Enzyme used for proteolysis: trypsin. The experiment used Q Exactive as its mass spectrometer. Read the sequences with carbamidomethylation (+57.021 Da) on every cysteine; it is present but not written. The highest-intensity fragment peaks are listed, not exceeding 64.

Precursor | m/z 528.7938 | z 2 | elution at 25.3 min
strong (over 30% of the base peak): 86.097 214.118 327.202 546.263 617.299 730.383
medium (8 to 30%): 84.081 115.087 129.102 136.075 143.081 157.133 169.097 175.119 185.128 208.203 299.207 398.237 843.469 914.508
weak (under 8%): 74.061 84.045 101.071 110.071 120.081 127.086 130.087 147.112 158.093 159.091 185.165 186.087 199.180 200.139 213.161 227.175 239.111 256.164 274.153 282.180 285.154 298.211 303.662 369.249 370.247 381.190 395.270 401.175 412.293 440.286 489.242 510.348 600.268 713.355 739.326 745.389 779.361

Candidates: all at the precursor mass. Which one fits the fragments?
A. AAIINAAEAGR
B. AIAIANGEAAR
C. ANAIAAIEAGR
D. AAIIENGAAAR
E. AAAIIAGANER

Candidate E. The number of matched b and y ions is 5 for A, 6 for B, 2 for C, 5 for D and 11 for E.

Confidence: confident, 99%
Peaks accounted for: 175.119 (y1) | 489.242 (y4) | 546.263 (y5) | 617.299 (y6) | 730.383 (y7) | 843.469 (y8) | 914.508 (y9) | 143.081 (b2) | 214.118 (b3) | 327.202 (b4) | 440.286 (b5) | 158.093 (y1-17) | 401.175 (y3-17) | 600.268 (y6-17) | 713.355 (y7-17) | 115.087 (a2) | 299.207 (a4) | 412.293 (a5) | 157.133 (internal AI-28) | 185.128 (internal AI) | 186.087 (internal AN) | 199.180 (internal II-28) | 227.175 (internal II) | 256.164 (internal AAI) | 298.211 (internal AII) | 369.249 (internal AAII) | 84.045 (imm(E-18)) | 86.097 (imm(L/I))